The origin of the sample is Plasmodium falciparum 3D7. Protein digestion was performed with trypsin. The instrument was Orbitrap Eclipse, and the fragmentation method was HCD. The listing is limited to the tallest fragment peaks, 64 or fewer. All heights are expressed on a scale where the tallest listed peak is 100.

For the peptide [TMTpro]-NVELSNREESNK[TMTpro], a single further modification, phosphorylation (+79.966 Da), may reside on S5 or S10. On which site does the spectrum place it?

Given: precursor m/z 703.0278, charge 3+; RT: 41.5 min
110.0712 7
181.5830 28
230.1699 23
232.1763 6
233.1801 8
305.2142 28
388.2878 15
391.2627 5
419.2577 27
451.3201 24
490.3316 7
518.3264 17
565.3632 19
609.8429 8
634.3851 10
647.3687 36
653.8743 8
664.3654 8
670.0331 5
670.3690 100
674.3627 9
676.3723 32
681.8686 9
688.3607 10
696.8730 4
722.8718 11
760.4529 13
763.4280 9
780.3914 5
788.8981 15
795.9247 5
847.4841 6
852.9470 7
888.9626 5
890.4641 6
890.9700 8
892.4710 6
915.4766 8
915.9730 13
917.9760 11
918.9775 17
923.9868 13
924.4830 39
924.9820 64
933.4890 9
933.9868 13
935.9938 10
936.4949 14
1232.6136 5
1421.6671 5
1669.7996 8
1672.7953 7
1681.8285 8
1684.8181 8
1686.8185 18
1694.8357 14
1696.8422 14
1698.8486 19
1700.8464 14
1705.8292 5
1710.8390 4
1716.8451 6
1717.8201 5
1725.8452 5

The assignment to S10 agrees with b9++ at 688.3607 and b5+ at 847.4841, while the assignment to S5 does not. Modification site S10, peptide [TMTpro]-NVELSNREES[Phospho]NK[TMTpro].

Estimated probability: 0.99
Peak identities: 305.2142 [whole tag], 391.2627 [a1+], 419.2577 [b1+], 451.3201 [y1+], 490.3316 [a2+], 518.3264 [b2+], 565.3632 [y2+], 634.3851 [y3-H3PO4+], 647.3687 [b3+], 670.3690 [prec-H3PO4+++], 681.8686 [y9-H3PO4++], 688.3607 [b9++], 722.8718 [b10-H3PO4++], 760.4529 [b4+], 763.4280 [y4-H3PO4+], 795.9247 [y11-H3PO4++], 847.4841 [b5+], 892.4710 [y5-H3PO4+]